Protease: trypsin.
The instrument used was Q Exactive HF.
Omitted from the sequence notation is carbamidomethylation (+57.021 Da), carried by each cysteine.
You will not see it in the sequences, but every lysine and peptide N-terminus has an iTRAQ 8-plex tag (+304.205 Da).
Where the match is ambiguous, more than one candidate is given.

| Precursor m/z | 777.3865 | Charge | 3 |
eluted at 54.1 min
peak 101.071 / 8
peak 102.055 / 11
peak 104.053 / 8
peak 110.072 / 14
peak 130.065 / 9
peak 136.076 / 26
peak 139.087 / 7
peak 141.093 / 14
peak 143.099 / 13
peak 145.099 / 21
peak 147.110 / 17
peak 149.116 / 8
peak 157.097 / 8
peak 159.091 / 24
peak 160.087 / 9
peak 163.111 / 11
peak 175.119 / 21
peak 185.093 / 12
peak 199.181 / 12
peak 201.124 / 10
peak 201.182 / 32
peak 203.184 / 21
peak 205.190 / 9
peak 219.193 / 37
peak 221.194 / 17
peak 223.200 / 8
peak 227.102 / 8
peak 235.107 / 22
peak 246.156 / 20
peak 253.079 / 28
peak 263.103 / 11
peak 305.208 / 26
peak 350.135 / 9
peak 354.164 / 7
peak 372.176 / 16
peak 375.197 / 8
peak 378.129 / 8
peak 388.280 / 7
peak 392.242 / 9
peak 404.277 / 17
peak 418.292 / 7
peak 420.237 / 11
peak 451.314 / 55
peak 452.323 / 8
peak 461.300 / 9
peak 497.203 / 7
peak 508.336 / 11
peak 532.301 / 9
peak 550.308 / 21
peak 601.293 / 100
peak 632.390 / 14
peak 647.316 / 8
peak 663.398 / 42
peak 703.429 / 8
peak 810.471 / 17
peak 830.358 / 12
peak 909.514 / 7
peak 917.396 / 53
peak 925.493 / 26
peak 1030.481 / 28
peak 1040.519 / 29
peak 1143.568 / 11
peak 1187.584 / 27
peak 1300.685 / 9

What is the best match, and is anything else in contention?
SGTIFDN(+0.98)FLISNDPEEAR (99%)

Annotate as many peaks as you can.
102.055 is imm. E, 175.119 is y1, 246.156 is y2, 375.197 is y3, 378.129 is FDN(+0.98) internal, 392.242 is b1, 532.301 is b3-H2O, 550.308 is b3, 601.293 is y5, 663.398 is b4, 810.471 is b5, 830.358 is y7, 917.396 is y8, 925.493 is b6, 1030.481 is y9, 1040.519 is b7, 1143.568 is y10, 1187.584 is b8, 1300.685 is b9

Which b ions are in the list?
b1, b3, b4, b5, b6, b7, b8 and b9.

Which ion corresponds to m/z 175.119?
At m/z 175.119 the ion is y1, which denotes the last residue (R), charge 1+.